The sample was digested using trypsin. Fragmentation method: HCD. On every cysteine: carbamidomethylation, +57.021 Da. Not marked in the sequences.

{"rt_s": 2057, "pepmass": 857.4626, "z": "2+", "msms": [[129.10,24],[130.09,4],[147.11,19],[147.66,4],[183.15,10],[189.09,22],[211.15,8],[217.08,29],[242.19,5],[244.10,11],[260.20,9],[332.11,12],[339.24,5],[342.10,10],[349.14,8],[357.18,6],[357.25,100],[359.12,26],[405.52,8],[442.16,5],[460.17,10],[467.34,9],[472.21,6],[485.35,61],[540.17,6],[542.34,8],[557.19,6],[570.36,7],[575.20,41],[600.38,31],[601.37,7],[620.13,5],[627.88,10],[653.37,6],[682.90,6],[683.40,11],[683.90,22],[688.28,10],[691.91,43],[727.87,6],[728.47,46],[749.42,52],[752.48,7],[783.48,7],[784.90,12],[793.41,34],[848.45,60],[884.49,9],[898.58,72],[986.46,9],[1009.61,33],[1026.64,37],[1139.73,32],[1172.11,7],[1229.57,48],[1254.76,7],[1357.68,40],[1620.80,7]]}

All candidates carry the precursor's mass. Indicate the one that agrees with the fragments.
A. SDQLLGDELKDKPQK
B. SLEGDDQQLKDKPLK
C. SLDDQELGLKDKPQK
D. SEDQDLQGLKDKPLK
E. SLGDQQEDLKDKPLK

D
The b and y ions that match come to 1 for A, 9 for B, 3 for C, 22 for D and 9 for E.

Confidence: secure
Fragment ions:
mz,ion
129.10,y1-H2O
130.09,y1-NH3
147.11,y1
183.15,internal PL-CO
189.09,a2
211.15,internal PL
217.08,b2
242.19,y2-H2O
244.10,internal DQ
260.20,y2
332.11,b3
339.24,y3-H2O
357.18,internal QDL
357.25,y3
359.12,internal DQD
442.16,b4-H2O
460.17,b4
467.34,y4-H2O
472.21,internal DQDL
485.35,y4
557.19,b5-H2O
570.36,y10^2
575.20,b5
600.38,y5
627.88,y11^2
682.90,y12-H2O^2
683.40,y12-NH3^2
688.28,b6
691.91,y12^2
727.87,b13^2
728.47,y6
749.42,y13^2
848.45,precursor-H2O^2
898.58,y8
986.46,b9
1009.61,y9-NH3
1026.64,y9
1139.73,y10
1229.57,b11
1254.76,y11
1357.68,b12